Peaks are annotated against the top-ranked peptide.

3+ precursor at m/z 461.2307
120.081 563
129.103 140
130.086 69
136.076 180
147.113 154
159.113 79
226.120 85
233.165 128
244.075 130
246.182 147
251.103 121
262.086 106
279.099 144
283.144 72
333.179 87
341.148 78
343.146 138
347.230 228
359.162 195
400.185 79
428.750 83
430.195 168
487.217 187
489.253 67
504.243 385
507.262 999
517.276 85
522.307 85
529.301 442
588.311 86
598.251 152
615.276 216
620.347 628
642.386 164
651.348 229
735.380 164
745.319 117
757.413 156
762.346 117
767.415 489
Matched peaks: [(120.081, "immonium F"), (129.103, "y1-H2O"), (130.086, "y1-NH3"), (147.113, "y1"), (226.120, "b2-H2O"), (244.075, "internal-C(+57.02)T-H2O"), (246.182, "y2"), (262.086, "internal-C(+57.02)T"), (341.148, "b3-H2O"), (347.230, "y3"), (359.162, "b3"), (430.195, "b4"), (487.217, "b5"), (489.253, "y4-H2O"), (507.262, "y4"), (598.251, "b6-NH3"), (615.276, "b6"), (620.347, "y5"), (745.319, "b7-NH3"), (762.346, "b7"), (767.415, "y6")]
Putative IDs:
#1 DKDAGQFIC(+57.02)TVK, probability 0.99
PTMs: carbamidomethylation on C9 | Mass error: -0.3 ppm | Share of listed intensity explained: 63% | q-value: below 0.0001 | Observed mass: 1380.670 Da | Residues whose order the peaks leave open: D1-D3

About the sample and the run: The sample derives from Caenorhabditis elegans. Cleavage enzyme: trypsin. MS instrument: Orbitrap Fusion Lumos | fragmentation: HCD.